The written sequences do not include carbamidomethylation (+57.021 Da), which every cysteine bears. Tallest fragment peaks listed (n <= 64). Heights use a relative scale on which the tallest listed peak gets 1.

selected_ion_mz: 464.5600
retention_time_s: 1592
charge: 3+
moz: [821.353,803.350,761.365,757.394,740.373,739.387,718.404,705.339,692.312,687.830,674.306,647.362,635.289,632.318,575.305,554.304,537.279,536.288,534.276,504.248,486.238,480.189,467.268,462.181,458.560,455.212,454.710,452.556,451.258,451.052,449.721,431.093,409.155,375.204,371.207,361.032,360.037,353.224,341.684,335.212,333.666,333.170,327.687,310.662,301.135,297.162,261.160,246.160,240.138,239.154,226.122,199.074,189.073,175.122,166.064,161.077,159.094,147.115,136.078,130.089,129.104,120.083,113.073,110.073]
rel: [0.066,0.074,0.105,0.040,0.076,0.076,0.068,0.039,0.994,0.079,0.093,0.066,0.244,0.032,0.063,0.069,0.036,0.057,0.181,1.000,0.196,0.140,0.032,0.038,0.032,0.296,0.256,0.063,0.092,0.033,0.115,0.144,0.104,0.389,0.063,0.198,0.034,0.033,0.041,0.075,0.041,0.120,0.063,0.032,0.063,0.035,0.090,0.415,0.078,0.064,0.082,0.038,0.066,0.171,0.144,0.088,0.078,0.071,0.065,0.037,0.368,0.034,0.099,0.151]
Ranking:
1. QKLNSEGMEEAR (prob. 0.99)
Mods: none
Chemical formula: C55H94N18O22S
Calculated monoisotopic mass: 1390.6511 Da
From protein: Bisphosphoglycerate mutase (BPGM, P07738)
Location: 28-39
Precursor neutral mass: 1390.658 Da
Order taken from the database: K2-S5
Identified fragments: {"161.077": "internal-GM-CO", "175.122": "y_1", "189.073": "internal-GM", "239.154": "b_2-H2O", "240.138": "b_2-NH3", "246.160": "y_2", "341.684": "b_6-H2O++", "353.224": "b_3-NH3", "375.204": "y_3", "458.560": "parent-H2O+++", "467.268": "b_4-NH3", "486.238": "y_4-H2O", "504.248": "y_4", "554.304": "b_5-NH3", "632.318": "y_11++", "635.289": "y_5", "674.306": "y_6-H2O", "692.312": "y_6", "739.387": "b_7-H2O", "740.373": "b_7-NH3", "757.394": "b_7", "803.350": "y_7-H2O", "821.353": "y_7"}

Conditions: Derived from Homo sapiens. Fragmentation was carried out by HCD.